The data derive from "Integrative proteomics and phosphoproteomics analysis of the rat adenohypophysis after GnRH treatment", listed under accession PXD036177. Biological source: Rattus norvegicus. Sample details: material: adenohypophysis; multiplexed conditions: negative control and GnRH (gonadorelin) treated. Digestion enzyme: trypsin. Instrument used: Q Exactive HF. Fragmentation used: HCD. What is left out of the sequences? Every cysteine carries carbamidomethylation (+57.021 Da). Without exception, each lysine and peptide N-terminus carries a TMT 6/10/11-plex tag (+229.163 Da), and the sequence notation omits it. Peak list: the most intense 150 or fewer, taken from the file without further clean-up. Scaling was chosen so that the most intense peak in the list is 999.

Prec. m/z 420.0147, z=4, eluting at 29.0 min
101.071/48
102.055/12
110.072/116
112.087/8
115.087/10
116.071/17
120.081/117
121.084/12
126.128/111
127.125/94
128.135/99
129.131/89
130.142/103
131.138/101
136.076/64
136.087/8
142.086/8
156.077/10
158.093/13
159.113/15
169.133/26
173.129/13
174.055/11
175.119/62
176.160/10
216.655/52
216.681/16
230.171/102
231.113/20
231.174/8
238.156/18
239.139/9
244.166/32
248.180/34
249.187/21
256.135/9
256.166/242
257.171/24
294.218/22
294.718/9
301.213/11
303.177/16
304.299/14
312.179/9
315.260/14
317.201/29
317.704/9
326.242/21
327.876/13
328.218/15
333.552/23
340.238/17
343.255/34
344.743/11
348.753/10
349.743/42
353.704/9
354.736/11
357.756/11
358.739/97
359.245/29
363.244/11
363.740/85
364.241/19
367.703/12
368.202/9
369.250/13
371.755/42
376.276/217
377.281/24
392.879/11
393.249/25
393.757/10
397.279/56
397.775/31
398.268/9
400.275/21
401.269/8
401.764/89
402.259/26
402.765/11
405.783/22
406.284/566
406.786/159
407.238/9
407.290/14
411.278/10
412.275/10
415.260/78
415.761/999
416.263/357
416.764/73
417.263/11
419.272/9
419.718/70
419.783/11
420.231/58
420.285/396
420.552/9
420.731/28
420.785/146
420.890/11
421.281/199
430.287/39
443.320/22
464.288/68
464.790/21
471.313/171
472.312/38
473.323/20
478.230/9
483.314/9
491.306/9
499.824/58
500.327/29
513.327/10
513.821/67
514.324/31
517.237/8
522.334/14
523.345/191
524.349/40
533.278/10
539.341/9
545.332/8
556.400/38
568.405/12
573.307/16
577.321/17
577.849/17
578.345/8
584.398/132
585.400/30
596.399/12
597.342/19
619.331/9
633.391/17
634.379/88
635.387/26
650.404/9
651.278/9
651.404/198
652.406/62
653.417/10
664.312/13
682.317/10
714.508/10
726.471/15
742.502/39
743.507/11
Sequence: KENPVQFK, very strong, 99%
Molecular formula: C69[13C]12H132N15[15N]3O19
Share of listed intensity explained: 45%
Cleavages seen: 7 of 7
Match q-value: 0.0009
Source protein: Ezrin (Ezr, P31977)
Organism: Rattus norvegicus
Observed mass: 1676.030 Da
Peaks accounted for: imm(Q) 101.071 | imm(E) 102.055 | imm(F) 120.081 | imm(F) M+1 121.084 | tag reporter 126.128 | tag reporter 127.125 | tag reporter 128.135 | tag reporter 129.131 | tag reporter 130.142 | tag reporter 131.138 | cleaved tag 230.171 | cleaved tag M+1 231.174 | b1²⁺ 294.218 | b1²⁺ M+1 294.718 | b2²⁺ 358.739 | b2²⁺ M+1 359.245 | y1 376.276 | y1 M+1 377.281 | b3²⁺ 415.761 | b3²⁺ M+1 416.263 | b3²⁺ M+2 416.764 | b3²⁺ M+3 417.263 | b4²⁺ 464.288 | b4²⁺ M+1 464.790 | b5²⁺ 513.821 | b5²⁺ M+1 514.324 | y2 523.345 | y2 M+1 524.349 | b6²⁺ 577.849 | y3-H2O 633.391 | y3-NH3 634.379 | y3-NH3 M+1 635.387 | y3 651.404 | y3 M+1 652.406